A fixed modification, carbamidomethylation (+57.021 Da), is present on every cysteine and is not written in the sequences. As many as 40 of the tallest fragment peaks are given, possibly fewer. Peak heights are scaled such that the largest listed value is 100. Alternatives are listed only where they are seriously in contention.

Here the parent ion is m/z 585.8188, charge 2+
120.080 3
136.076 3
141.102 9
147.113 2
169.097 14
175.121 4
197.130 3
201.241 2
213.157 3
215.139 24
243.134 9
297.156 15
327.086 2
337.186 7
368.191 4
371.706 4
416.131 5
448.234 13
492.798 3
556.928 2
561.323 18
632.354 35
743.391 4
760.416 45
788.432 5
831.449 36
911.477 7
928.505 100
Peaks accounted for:
175.121 → y1
448.234 → y3
561.323 → y4
632.354 → y5
760.416 → y6
831.449 → y7
928.505 → y8
243.134 → b2
743.391 → y6-NH3
911.477 → y8-NH3
215.139 → a2
141.102 → PA-CO internal
169.097 → PA internal
297.156 → PAQ internal
368.191 → PAQA internal
Leading candidate: ELPAQAILCR [99%]
Mods: only the fixed ones; Precursor error: +0.3 ppm; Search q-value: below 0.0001; Organism: Trichoplusia ni; Observed mass: 1169.623 Da; Residues whose order the peaks leave open: E1-L2, L8-C9

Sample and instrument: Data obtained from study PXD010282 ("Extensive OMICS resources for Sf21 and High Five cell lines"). The study's record names Spodoptera frugiperda and Trichoplusia ni. The sample: strain: High Five; material: cells; extract: tryptic peptides, high pH reversed-phase prefractionated; method: MaxQuant Andromeda peak list, HCD FTMS. Protein digestion was performed with trypsin. These are deconvoluted peaks, so an ion of higher charge, the precursor included, can appear at its 1+ m/z.